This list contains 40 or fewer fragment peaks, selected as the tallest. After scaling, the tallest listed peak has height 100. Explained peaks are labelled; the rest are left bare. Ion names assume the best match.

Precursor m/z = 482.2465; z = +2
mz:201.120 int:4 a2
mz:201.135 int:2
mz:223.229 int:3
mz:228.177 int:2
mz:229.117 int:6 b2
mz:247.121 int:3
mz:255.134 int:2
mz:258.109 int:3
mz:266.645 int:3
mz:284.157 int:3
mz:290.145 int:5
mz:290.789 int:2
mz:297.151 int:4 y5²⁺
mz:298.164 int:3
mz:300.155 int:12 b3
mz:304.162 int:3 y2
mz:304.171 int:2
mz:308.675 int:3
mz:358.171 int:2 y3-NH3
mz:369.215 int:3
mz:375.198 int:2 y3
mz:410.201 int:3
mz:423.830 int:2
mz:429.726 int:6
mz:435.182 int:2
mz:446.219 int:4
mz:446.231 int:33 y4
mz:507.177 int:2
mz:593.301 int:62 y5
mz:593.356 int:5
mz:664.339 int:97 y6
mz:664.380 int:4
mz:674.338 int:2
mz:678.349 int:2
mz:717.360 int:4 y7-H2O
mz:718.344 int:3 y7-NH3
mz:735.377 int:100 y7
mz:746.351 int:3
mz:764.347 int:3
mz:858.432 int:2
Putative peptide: DLAAFAAER (confidence 0.99)
Mods: none | Chemical formula: C42H66N12O14 | Calculated mass: 962.4821 Da | Cleavages seen: 6 of 8 | Neutral mass: 962.478 Da | Specificity: one end was not made by the enzyme | Order not fixed by the main ion series: D1-L2, E8-R9

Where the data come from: Organism of origin: Caulobacter vibrioides NA1000. Sample conditions: strain: NA1000; medium: PYE. The digest was prepared with trypsin. The instrument in this experiment was timsTOF Pro.